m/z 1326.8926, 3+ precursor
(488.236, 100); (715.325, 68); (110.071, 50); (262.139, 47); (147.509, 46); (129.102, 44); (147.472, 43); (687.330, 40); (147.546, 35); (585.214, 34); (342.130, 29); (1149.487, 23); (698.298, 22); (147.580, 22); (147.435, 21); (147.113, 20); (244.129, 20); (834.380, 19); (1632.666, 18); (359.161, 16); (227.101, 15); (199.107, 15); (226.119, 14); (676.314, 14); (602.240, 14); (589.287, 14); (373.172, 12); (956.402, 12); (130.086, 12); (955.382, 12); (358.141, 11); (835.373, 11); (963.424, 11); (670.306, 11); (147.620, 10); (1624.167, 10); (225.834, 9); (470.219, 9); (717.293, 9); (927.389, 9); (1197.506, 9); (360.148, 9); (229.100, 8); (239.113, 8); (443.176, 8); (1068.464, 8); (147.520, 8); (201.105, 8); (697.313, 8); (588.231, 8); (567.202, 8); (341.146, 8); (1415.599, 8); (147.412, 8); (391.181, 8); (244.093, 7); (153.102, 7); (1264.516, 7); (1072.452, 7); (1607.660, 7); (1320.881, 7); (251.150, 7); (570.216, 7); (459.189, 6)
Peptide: KDDENIPMETEETHLEETTESQQN(+0.98)GEEGTSTPEDK
Certainty: 98%
Calculated mass: 3977.6604 Da | Precursor mass error: -1.1 ppm | Intensity explained: 74% | Cleavages seen: 17 of 34 | Protein: SWI/SNF-related matrix-associated actin-dependent regulator of chromatin subfamily E member 1 (SMARCE1, Q969G3) | Residues: 333-367 | Protein's organism: Homo sapiens | Precursor neutral mass: 3977.656 Da
What each peak is: 110.071 = imm H; 129.102 = y1-H2O; 130.086 = y1-NH3; 147.113 = y1; 199.107 = int(TP); 201.105 = int(PM-CO); 226.119 = b2-H2O; 227.101 = b2-NH3; 229.100 = int(PM); 239.113 = int(TH); 244.093 = int(EN); 244.129 = b2; 251.150 = int(HL); 262.139 = y2; 341.146 = b3-H2O; 342.130 = b3-NH3; 358.141 = int(PME); 359.161 = b3; 373.172 = y3-H2O; 391.181 = y3; 443.176 = int(TPED); 459.189 = int(PMET); 470.219 = y4-H2O; 488.236 = y4; 585.214 = b5-NH3; 588.231 = int(PMETE); 589.287 = y5; 602.240 = b5; 676.314 = y6; 687.330 = a6; 697.313 = b6-H2O; 698.298 = b6-NH3; 715.325 = b6; 834.380 = y8; 956.402 = b16 2+; 963.424 = y9; 1072.452 = b9; 1149.487 = y11; 1264.516 = y12; 1320.881 = p-H2O 3+; 1415.599 = b24 2+; 1607.660 = y15; 1624.167 = y29-NH3 2+; 1632.666 = y29 2+

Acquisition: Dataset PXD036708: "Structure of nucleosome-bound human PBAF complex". The specimen is from Homo sapiens. Structural study of the recombinant 13-subunit human PBAF chromatin remodeling complex bound to an in vitro acetylated nucleosome in the ADP-BeF3 state. Cross-linking mass spectrometry of the PBAF-nucleosome complex supported cryo-EM model building; the three runs are repeat injections of one cross-linked sample. Experimental condition: strain: Expi293F; material: purified recombinant PBAF complex bound to acetylated nucleosome; treatment: DSS cross-linking with ADP-BeF3. Enzyme used for proteolysis: trypsin. Precursors were fragmented using HCD; instrument: Q Exactive.